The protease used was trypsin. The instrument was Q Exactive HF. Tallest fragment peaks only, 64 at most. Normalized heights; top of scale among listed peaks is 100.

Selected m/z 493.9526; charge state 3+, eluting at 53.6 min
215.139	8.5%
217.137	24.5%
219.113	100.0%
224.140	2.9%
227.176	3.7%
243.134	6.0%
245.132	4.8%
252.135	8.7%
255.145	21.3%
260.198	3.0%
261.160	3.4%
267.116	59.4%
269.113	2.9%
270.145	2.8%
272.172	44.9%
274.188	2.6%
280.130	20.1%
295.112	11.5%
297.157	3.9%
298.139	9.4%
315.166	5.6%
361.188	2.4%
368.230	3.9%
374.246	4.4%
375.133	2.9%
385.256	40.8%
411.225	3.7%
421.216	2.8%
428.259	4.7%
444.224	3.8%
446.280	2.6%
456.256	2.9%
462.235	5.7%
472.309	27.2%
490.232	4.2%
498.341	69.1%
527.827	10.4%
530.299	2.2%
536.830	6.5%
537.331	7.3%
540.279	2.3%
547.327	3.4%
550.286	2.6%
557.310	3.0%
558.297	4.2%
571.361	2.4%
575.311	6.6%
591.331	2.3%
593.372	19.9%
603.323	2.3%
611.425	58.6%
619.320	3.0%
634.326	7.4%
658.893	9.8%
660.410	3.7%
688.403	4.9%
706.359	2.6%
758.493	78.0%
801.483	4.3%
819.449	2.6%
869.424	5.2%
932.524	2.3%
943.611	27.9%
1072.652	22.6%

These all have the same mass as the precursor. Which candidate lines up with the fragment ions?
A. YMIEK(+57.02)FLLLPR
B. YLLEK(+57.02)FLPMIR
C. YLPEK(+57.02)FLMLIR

Answer: A
Count the b and y ions that match: 13 for A, 1 for B and 2 for C.

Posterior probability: 90%
Peak identities: IE-CO internal = 215.139, MI-CO internal = 217.137, LL internal = 227.176, IE internal = 243.134, MI internal = 245.132, y2-NH3 = 255.145, FL internal = 261.160, a2 = 267.116, y2 = 272.172, b2 = 295.112, EK(+57.02)-H2O internal = 297.157, EK(+57.02) internal = 315.166, y3-NH3 = 368.230, FLL internal = 374.246, y3 = 385.256, EK(+57.02)F-H2O internal = 444.224, K(+57.02)FL internal = 446.280, EK(+57.02)F internal = 462.235, y7^2 = 472.309, y4 = 498.341, y8-H2O^2 = 527.827, y8^2 = 536.830, y8^2 iso1 = 537.331, y9^2 = 593.372, y5 = 611.425, y10^2 = 658.893, y6 = 758.493, b6 = 869.424, y7 = 943.611, y8 = 1072.652